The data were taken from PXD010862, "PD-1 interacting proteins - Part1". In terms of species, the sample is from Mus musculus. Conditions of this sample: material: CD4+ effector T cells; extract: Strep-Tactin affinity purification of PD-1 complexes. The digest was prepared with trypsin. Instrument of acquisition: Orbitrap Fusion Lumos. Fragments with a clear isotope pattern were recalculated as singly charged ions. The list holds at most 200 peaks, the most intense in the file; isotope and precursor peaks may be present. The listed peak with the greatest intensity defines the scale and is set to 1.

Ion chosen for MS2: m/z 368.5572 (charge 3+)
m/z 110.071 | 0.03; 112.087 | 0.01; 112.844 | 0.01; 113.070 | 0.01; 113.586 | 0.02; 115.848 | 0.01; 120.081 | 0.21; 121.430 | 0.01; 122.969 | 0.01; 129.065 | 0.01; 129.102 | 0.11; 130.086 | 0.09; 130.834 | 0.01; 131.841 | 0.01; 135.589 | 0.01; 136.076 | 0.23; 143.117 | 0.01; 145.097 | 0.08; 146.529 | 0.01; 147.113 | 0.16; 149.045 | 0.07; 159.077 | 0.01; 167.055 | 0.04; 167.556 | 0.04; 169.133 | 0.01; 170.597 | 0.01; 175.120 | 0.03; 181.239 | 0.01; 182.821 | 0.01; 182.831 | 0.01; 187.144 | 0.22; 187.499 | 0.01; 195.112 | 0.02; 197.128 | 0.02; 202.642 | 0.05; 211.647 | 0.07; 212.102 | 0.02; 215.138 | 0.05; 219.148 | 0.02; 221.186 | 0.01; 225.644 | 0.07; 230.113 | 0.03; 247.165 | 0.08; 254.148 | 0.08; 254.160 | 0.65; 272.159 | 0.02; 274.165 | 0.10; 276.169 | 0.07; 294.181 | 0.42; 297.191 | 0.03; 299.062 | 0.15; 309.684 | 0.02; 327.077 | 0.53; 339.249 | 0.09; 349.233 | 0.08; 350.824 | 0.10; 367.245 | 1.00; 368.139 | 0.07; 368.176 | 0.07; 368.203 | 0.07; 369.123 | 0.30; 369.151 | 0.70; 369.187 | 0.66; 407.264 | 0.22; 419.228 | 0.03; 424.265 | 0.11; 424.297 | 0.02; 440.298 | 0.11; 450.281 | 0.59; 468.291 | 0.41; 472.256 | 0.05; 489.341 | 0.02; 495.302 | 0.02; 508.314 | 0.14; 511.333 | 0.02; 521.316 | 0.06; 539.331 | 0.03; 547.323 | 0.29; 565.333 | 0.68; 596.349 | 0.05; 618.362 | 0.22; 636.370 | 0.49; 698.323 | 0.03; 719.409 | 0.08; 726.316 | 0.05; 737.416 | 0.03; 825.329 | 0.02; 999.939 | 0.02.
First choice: RPLTAGTLFK
Assignment confidence: confident
Other candidates: none
Mass error: -0.1 ppm; Cleavages seen: 8 of 9; Residues the ladder does not order: R1-P2
Identified fragments:
mz,ion
112.087,Imm-R-NH3
120.081,Imm-F
129.065,internal-AG
129.102,y1-H2O
130.086,y1-NH3
147.113,y1
159.077,internal-GT
175.120,b3-H2O(2+)
187.144,internal-LT-CO
197.128,internal-LT-H2O
212.102,internal-TAG-H2O
215.138,internal-LT
225.644,b4-H2O(2+)
230.113,internal-TAG
254.148,internal-GTL-H2O
254.160,b2
272.159,internal-GTL
274.165,y5-H2O(2+)
276.169,y2-H2O
294.181,y2
309.684,y6-H2O(2+)
339.249,a3
349.233,b3-H2O
407.264,y3
419.228,internal-GTLF
440.298,a4
450.281,b4-H2O
468.291,b4
508.314,y4
511.333,a5
521.316,b5-H2O
539.331,b5
547.323,y5-H2O
565.333,y5
596.349,b6
618.362,y6-H2O
636.370,y6
719.409,y7-H2O
737.416,y7